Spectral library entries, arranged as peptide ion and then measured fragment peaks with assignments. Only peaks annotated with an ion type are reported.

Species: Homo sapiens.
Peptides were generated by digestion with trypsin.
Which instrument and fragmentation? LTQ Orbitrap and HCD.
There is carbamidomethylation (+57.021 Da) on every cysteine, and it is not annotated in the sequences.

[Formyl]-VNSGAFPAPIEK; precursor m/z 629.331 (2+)
120.081 | 100% immonium F
128.071 | 12% b1
129.102 | 40% y1-H2O
130.087 | 15% y1-NH3
147.113 | 26% y1
214.119 | 23% a2
216.098 | 15% int(SGA)
242.114 | 24% b2
258.145 | 26% y2-H2O
276.157 | 19% y2
311.135 | 17% b3-H2O
316.167 | 9% int(AFP)
330.144 | 14% int(NSGA)
340.186 | 19% int(PIE)
368.157 | 48% b4-H2O
379.235 | 9% int(PAPI)
386.166 | 22% b4
457.204 | 13% b5
486.294 | 53% y4
508.276 | 10% int(PAPIE)
557.327 | 8% y5
654.385 | 45% y6
801.454 | 8% y7
Probability correct: 90%